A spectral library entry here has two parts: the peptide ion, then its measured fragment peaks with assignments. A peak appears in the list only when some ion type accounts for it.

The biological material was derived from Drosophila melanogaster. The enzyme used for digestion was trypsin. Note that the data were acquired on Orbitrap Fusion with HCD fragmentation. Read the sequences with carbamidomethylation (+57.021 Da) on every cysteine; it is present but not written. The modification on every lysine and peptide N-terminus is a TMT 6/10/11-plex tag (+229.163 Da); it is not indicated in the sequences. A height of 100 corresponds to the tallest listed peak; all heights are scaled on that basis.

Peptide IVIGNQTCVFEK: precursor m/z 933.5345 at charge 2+
120.081  6 [Imm-F]
230.170  100 [tag ion]
315.259  20 [a1]
343.254  39 [b1]
376.275  36 [y1]
442.323  23 [b2]
505.318  6 [y2]
555.408  13 [b3]
612.429  5 [b4]
652.387  8 [y3]
924.535  8 [precursor-H2O^2]
925.023  10 [precursor-NH3^2]
1311.662  8 [y9]
1523.825  5 [y11]
Confidence: 0.99

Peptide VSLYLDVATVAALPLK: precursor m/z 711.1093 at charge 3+
136.076  28 [Imm-Y]
230.170  28 [tag ion]
376.275  58 [y1]
529.358  11 [b3]
586.411  79 [y3]
692.417  30 [b4]
699.496  13 [y4]
770.533  11 [y5]
805.499  14 [b5]
920.527  100 [b6]
1090.630  12 [b8]
1173.667  13 [b9-H2O]
Confidence: 0.99